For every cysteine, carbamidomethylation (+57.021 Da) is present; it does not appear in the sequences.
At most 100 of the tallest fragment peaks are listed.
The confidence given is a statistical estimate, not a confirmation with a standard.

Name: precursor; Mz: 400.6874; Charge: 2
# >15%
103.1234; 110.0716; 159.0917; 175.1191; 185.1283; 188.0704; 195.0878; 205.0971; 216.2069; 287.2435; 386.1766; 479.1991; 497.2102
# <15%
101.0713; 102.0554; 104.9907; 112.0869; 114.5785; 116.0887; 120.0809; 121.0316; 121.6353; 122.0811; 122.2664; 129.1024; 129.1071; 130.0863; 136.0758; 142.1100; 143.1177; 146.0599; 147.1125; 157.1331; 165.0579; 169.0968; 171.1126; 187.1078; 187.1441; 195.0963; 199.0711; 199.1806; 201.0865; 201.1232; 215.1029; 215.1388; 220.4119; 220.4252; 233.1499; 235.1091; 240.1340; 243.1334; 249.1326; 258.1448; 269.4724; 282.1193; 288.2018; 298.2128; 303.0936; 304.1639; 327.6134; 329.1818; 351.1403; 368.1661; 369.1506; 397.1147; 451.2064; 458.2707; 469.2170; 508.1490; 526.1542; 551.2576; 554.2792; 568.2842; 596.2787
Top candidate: HGSSQVW
Assignment confidence: 98%
Mods: none
Elemental formula: C35H49N11O11
Bond coverage: 5 of 6
From protein: Filaggrin-2 (FLG2, Q5D862)
Location: 2338-2344
Protein's organism: Homo sapiens
Measured neutral mass: 799.360 Da
Peak assignments: 101.0713 imm. Q, 110.0716 imm. H, 159.0917 imm. W, 195.0878 b2, 205.0971 y1, 282.1193 b3, 304.1639 y2, 351.1403 b4-H2O, 369.1506 b4, 469.2170 a5, 479.1991 b5-H2O, 497.2102 b5, 568.2842 a6, 596.2787 b6

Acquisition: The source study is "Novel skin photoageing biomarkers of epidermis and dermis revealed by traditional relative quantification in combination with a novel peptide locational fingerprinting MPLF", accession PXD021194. The origin of the sample is Homo sapiens. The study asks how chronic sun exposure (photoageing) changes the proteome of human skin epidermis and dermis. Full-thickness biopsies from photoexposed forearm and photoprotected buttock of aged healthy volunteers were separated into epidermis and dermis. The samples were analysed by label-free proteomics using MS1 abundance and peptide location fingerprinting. Experimental condition: material: skin epidermis. Digestion: trypsin. MS2 spectra: HCD, acquired on Q Exactive.